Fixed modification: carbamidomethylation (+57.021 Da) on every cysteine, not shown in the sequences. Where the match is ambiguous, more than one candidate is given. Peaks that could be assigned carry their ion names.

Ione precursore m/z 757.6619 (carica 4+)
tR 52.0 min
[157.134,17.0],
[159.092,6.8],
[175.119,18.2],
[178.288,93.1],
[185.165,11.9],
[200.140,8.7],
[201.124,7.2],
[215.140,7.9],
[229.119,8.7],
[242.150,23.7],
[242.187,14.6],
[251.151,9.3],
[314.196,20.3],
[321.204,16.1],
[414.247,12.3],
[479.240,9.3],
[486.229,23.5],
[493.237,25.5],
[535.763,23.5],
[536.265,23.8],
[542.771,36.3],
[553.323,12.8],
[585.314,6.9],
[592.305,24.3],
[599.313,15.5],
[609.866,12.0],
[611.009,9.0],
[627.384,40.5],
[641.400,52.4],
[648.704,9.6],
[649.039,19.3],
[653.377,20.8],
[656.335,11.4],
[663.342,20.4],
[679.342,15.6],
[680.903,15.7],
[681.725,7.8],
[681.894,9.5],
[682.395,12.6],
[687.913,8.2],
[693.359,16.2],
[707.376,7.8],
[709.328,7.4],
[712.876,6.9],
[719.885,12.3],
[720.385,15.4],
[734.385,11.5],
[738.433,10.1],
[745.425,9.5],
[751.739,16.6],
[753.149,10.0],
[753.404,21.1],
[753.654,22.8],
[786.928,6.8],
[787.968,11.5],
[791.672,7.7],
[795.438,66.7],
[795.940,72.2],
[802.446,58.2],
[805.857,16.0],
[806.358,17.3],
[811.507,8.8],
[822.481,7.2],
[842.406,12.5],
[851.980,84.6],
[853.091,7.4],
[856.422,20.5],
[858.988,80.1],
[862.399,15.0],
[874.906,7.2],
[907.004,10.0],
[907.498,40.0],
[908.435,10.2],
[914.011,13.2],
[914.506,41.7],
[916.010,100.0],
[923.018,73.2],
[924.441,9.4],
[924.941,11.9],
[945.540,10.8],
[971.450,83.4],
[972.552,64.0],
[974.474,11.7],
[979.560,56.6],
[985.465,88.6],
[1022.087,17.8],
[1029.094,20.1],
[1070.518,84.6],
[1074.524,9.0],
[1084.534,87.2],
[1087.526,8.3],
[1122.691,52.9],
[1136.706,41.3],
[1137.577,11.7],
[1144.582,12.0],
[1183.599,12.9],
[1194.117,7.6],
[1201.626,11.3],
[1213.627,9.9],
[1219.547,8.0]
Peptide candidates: none found
Observed mass: 3026.618 Da

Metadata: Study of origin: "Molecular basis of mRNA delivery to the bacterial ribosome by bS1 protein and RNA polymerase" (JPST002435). The sample material stems from Escherichia coli. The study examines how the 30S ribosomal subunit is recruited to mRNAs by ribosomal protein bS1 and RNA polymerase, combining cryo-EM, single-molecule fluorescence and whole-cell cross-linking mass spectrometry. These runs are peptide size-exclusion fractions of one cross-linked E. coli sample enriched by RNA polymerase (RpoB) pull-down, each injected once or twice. Sample conditions: fraction: peptide SEC fraction 6. Proteins were cut into peptides with trypsin. The mass spectrometer used was Orbitrap Fusion Lumos, with HCD as the fragmentation method.